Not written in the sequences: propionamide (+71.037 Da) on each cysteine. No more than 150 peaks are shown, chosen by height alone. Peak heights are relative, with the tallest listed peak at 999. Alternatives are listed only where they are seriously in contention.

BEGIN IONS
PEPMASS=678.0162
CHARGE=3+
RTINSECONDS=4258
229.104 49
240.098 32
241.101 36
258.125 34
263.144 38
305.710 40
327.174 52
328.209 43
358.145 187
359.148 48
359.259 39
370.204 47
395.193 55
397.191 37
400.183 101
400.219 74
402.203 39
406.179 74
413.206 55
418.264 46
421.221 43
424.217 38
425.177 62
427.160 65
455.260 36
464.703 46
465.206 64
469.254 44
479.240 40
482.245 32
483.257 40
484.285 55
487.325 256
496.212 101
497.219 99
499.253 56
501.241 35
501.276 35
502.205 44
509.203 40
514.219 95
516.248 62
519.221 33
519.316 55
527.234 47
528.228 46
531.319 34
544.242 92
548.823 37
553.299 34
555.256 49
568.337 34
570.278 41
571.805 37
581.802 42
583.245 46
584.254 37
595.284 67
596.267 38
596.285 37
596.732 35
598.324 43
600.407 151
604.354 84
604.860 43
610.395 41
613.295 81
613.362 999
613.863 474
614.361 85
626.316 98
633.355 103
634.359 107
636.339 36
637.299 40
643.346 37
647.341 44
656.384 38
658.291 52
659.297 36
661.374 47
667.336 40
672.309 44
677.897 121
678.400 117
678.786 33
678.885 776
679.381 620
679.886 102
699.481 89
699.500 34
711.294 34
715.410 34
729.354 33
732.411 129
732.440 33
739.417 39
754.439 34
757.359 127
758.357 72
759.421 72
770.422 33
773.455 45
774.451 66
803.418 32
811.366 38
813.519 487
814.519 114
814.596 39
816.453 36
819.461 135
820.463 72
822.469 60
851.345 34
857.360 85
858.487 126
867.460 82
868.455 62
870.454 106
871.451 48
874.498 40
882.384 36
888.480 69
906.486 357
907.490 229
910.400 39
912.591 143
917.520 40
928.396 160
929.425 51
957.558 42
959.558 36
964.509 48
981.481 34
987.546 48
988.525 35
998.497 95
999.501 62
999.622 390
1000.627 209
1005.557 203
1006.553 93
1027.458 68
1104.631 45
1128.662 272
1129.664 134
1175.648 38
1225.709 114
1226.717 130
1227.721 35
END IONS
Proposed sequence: EQANAVS[+27.9949]EAVVSSVNTVATK [strong, 85%]
Calculated monoisotopic mass: 2031.0120 Da | Bond coverage: 11 of 19 | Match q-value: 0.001 | Neutral mass: 2031.027 Da
Assigned peaks:
m/z 418.26: y4
m/z 519.32: y5
m/z 633.36: y6
m/z 732.41: y7
m/z 819.46: y8
m/z 906.49: y9
m/z 1005.56: y10
m/z 1104.63: y11
m/z 1175.65: y12
m/z 514.22: b5
m/z 613.30: b6
m/z 857.36: b8
m/z 928.40: b9
m/z 1027.46: b10
m/z 888.48: y9-H2O
m/z 987.55: y10-H2O
m/z 988.53: y10-NH3
m/z 240.10: b2-H2O
m/z 425.18: b4-H2O
m/z 496.21: b5-H2O
m/z 595.28: b6-H2O
m/z 596.27: b6-NH3
m/z 711.29: b7-NH3
m/z 910.40: b9-H2O
m/z 400.18: internal NAVS[+27.9949]
m/z 596.29: b6-H2O isotope
m/z 820.46: y8 isotope
m/z 907.49: y9 isotope
m/z 1006.55: y10 isotope

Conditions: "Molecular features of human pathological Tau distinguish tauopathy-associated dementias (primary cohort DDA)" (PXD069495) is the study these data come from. The sample was obtained from Homo sapiens. Experimental condition: material: cerebral cortex; clinical group: chronic traumatic encephalopathy; extract: sarkosyl-insoluble fraction. Digested with trypsin. Spectra from timsTOF Pro.